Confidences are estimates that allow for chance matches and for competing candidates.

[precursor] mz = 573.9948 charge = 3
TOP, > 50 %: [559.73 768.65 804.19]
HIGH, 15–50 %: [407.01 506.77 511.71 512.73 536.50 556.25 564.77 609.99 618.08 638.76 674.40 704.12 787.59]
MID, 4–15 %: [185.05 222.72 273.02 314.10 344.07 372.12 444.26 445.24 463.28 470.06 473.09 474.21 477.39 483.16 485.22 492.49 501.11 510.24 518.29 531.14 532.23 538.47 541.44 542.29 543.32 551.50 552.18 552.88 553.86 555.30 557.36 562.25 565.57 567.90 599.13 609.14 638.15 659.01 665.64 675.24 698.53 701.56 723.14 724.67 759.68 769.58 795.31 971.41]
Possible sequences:
  IAEMGHRPLLVVQEK | 99%
Modified residues: none
Explained intensity: 49%
Bond coverage: 10 of 14
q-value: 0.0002
Protein match: Carboxysome peptide A (BAE27_10690, A0A1E7YRN0)
Taxon: Acidithiobacillus caldus
Measured neutral mass: 1718.963 Da
Interpreted peaks: 768.65 [y13++], 559.73 [b10++], 804.19 [y14++], 638.76 [y11++], 704.12 [y12++], 536.50 [y14+++], 407.01 [y10+++ or b11+++], 512.73 [y13+++], 787.59 [b14++], 474.21 [a5], 541.44 [y9++], 723.14 [b13++], 463.28 [y8++], 185.05 [b2], 659.01 [b12++], 795.31 [b7], 314.10 [b3]

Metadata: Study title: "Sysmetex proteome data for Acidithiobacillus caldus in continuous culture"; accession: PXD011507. The sample was sourced from Acidithiobacillus caldus. Conditions of this sample: strain: DSM 8584; genome: GCF_000175575.2; setting: axenic continuous culture, 38 °C; medium: Mackintosh basal salt medium with 5 mM potassium tetrathionate, pH 2.0. Peptides were generated by digestion with trypsin. Instrument: LTQ Orbitrap Elite; fragmentation: CID. Fragment tolerance: 0.5 m/z.